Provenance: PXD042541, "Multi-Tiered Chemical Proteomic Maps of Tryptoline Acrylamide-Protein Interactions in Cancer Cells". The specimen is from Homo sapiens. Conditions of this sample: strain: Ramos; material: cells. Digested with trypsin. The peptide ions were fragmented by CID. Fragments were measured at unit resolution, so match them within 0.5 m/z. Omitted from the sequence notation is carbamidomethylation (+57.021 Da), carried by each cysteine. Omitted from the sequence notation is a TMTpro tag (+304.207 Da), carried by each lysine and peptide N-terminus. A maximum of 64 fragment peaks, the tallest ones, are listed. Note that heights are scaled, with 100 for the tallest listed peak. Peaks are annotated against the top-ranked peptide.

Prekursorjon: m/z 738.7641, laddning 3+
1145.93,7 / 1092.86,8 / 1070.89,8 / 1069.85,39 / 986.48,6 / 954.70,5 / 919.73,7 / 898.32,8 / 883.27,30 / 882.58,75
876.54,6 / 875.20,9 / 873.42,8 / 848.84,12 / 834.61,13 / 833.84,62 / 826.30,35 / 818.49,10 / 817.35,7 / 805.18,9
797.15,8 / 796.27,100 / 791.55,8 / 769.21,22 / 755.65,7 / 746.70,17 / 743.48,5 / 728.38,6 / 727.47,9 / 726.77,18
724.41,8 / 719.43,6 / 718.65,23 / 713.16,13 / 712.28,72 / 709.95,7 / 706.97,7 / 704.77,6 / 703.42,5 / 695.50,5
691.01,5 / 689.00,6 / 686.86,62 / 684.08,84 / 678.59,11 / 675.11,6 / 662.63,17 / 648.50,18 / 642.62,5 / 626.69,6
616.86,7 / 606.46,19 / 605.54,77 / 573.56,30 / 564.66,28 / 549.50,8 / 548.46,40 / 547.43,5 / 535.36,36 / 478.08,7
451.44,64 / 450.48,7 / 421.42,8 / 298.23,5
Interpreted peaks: 451.44 y1, 564.66 y2, 678.59 y3, 848.84 y5, 919.73 y6, 1145.93 y8, 573.56 y8++, 642.62 b3, 421.42 b5++, 954.70 b6, 478.08 b6++, 1069.85 b7, 535.36 b7++, 648.50 b9++, 684.08 b10++, 769.21 b12++, 826.30 b13++, 882.58 b14++, 718.65 y4-NH3, 1070.89 b7 M+1
Candidate: HSIAQLDPEALGNIK (very strong)
Molecular formula: C86[13C]14H166N22[15N]4O29 | Theoretical neutral mass: 2213.2665 Da | Share of listed intensity explained: 41% | Bond coverage: 9 of 14 | Protein: Borealin (CDCA8, Q53HL2) | Protein's organism: Homo sapiens